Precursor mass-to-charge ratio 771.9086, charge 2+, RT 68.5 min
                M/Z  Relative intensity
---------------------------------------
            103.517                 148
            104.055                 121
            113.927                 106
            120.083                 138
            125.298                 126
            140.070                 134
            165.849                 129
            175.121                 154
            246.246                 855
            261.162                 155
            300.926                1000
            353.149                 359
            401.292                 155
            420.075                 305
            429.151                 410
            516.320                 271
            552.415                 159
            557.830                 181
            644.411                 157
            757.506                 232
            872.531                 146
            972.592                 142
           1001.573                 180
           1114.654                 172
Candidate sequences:
* (pyro)-QDAMLEDLKDLLR	near certain
Mods: cyclisation to pyroglutamate on the N-terminus; Chemical formula: C66H111N17O23S; Precursor error: +17.3 ppm; Backbone bonds with an ion: 8 of 12; Measured neutral mass: 1541.803 Da; Stretches of unproven order: Q1-M4
Marked peaks: 104.055 = imm M; 175.121 = y1; 401.292 = y3; 429.151 = b4; 516.320 = y4; 557.830 = y9++; 644.411 = y5; 757.506 = y6; 872.531 = y7; 1001.573 = y8; 1114.654 = y9

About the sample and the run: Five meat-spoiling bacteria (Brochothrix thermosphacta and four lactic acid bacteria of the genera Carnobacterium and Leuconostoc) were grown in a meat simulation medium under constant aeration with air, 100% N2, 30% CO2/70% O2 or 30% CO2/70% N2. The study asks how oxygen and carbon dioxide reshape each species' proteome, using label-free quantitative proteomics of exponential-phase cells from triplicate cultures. Sample conditions: material: bacterial cells; medium: meat simulation medium; time: exponential growth phase. Digestion of the proteins employed trypsin. Run on Q Exactive HF-X, fragmented with HCD.